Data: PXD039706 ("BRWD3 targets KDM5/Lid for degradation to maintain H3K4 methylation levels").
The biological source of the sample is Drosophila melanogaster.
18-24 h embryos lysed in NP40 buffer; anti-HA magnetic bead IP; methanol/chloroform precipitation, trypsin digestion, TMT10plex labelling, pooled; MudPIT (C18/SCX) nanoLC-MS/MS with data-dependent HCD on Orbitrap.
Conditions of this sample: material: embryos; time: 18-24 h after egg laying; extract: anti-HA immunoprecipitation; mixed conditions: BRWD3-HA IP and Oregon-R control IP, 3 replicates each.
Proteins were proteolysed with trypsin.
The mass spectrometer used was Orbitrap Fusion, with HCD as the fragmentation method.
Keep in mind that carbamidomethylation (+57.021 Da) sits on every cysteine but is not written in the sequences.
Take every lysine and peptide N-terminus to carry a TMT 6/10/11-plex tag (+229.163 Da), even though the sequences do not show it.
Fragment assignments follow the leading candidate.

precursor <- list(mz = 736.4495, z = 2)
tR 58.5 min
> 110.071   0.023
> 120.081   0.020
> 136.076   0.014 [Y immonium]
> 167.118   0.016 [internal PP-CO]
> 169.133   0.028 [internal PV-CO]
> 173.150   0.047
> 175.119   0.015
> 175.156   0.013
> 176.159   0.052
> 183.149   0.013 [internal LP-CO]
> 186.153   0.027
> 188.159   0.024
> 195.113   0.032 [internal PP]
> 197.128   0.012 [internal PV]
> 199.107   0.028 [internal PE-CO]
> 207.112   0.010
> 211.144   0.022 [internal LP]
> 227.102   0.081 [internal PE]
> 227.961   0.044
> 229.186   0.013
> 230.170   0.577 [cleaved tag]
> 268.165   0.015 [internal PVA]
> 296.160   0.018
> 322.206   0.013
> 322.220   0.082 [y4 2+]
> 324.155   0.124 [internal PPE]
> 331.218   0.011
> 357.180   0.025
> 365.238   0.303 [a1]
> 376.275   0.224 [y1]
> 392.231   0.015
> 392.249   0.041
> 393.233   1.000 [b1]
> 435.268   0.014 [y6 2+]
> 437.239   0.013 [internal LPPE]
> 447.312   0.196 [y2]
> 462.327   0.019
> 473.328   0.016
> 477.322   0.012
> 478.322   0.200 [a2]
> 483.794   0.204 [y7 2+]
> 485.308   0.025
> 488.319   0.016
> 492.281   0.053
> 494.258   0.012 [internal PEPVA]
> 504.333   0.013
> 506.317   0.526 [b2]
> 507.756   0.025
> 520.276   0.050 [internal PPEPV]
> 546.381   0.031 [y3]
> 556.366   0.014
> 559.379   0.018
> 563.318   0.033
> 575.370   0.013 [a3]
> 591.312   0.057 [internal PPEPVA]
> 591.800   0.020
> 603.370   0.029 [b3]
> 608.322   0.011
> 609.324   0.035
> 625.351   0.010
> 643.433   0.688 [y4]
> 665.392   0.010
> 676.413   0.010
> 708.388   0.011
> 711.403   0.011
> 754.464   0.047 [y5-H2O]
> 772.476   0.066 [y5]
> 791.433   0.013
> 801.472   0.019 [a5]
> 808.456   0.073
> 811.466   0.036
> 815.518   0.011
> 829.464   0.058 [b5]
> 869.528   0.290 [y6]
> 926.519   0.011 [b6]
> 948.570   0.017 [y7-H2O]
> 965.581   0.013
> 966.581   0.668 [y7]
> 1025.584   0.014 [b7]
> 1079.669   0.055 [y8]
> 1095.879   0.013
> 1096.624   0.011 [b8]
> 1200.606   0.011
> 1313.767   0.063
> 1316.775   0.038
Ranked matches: {"YLPPEPVAK": "99%"}
Mods: only the fixed ones | Chemical formula: C65[13C]8H116N12[15N]2O17 | Precursor error: -0.5 ppm | Cleavages seen: 8 of 8 | From protein: RE24507p (BcDNA:RE24507, Q8SWU6) | Residues: 135-143 | Precursor neutral mass: 1470.884 Da | Order not shown by the fragments: none